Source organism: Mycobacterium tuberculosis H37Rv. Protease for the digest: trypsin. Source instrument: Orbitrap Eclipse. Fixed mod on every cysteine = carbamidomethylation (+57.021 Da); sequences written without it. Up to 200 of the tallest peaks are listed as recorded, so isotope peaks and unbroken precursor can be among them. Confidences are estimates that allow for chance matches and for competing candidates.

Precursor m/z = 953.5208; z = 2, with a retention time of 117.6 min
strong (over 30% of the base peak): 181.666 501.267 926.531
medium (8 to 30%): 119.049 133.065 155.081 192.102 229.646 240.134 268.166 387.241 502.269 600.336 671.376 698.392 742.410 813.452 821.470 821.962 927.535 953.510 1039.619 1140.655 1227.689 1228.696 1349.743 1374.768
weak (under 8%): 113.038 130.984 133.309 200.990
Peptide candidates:
1. YTPGLFSTLLAAAVPAADK [99%]
Chemical formula: C89H140N20O26; Error: +1.2 ppm; Explained intensity: 71%; Bond coverage: 11 of 18; Protein: AB hydrolase-1 domain-containing protein (Rv3312c, O53363); Residues: 182-200; Organism: Mycobacterium tuberculosis; Precursor neutral mass: 1905.027 Da; Order not shown by the fragments: Y1-T2, P3-L5, P15-K19
Fragment assignments: 501.267 y5; 926.531 y10; 813.452 y9; 821.470 y17(2+); 268.166 PGL internal; 742.410 y8; 1227.689 y13; 502.269 PGLFS internal; 600.336 y6; 1039.619 y11; 155.081 PG internal; 1374.768 y14; 1228.696 y13 iso1; 1140.655 y12; 671.376 y7; 927.535 y10 iso1; 240.134 PAA internal